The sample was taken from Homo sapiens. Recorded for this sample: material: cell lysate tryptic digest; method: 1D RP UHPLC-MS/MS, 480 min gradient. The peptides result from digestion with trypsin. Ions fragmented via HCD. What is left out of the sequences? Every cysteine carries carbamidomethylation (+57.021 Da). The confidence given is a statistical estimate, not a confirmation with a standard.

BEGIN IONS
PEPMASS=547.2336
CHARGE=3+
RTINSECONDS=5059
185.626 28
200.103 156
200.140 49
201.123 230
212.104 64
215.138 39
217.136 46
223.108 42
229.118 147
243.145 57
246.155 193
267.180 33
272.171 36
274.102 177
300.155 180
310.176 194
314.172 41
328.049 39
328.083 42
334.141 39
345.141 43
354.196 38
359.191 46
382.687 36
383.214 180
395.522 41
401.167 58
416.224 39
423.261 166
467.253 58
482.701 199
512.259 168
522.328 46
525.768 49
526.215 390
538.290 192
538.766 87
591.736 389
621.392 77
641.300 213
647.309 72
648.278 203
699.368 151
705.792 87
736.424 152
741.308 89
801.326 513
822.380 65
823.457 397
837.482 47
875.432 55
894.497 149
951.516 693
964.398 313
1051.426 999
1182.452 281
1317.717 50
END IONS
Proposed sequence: ASADLMSYCEEHAR [0.90]
Mass error: +1.4 ppm | Intensity explained: 59% | Cleavages seen: 11 of 13
Fragment ions: 1051.43 y8, 801.33 y6, 526.22 y8^2, 591.74 y9^2, 964.40 y7, 1182.45 y9, 201.12 internal DL-CO, 641.30 y5, 648.28 y10^2, 482.70 y7^2, 246.16 y2, 300.16 internal ADL, 383.21 y3, 274.10 internal SAD, 512.26 y4, 229.12 internal DL, 741.31 y12^2, 705.79 y11^2, 212.10 b3-H2O, 401.17 y6^2, 345.14 b4